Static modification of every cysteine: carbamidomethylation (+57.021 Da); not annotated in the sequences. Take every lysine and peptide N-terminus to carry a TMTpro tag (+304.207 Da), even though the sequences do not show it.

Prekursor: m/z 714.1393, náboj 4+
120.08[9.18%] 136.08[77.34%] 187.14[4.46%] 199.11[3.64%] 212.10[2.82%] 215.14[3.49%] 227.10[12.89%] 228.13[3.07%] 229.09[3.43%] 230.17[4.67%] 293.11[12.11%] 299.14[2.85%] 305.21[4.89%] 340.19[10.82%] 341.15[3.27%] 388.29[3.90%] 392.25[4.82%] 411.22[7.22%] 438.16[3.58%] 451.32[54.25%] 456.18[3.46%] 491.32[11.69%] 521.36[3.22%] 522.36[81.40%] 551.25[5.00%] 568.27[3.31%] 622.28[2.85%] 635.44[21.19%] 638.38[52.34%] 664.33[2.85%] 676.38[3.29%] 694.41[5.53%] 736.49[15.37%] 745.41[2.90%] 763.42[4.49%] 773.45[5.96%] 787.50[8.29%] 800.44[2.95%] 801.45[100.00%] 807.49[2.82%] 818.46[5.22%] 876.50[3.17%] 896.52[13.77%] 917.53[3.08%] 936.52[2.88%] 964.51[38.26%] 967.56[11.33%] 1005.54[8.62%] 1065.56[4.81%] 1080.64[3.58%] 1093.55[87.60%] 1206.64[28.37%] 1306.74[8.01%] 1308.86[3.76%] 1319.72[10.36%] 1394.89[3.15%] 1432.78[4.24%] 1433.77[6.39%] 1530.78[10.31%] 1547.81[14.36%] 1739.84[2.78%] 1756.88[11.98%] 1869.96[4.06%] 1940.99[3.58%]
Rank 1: SVFYYEILNNPELACTLAK [near certain]
Modifications: only the fixed ones | Theoretical neutral mass: 2852.5279 Da | Mass error: +0.1 ppm | Explained intensity: 89% | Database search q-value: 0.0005 | Source protein: 14-3-3 protein theta (Ywhaq, P68255) | Location: 175-193 | Cleavage: one end was not made by the enzyme | Residues the ladder does not order: P11-E12
Ion assignments: y(1) 451.32; y(2) 522.36; y(3) 635.44; y(4) 736.49; y(5) 896.52; y(6) 967.56; y(7) 1080.64; y(9) 1306.74; b(1) 392.25; b(2) 491.32; b(3) 638.38; b(4) 801.45; b(5) 964.51; b(6) 1093.55; b(7) 1206.64; b(8) 1319.72; b(9) 1433.77; b(10) 1547.81; y(14)-H2O 2+ 936.52; b(10)-NH3 1530.78; b(12)-NH3 1756.88; b(13)-NH3 1869.96; b(14)-NH3 1940.99; a(4) 773.45; a(6) 1065.56; int. TL-CO 187.14; int. PE-CO 199.11; int. NP 212.10; int. TL 215.14; int. PE 227.10; int. LN 228.13; int. NN 229.09; int. YE 293.11; int. PEL 340.19; int. NPE 341.15; int. PELA 411.22; int. YYE 456.18; immonium F 120.08; immonium Y 136.08; whole tag 305.21

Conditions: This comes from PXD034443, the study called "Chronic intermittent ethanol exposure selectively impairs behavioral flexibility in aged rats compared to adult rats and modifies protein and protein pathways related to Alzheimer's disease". The sample material stems from Rattus norvegicus. The enzyme used for digestion was trypsin. Run on Q Exactive HF.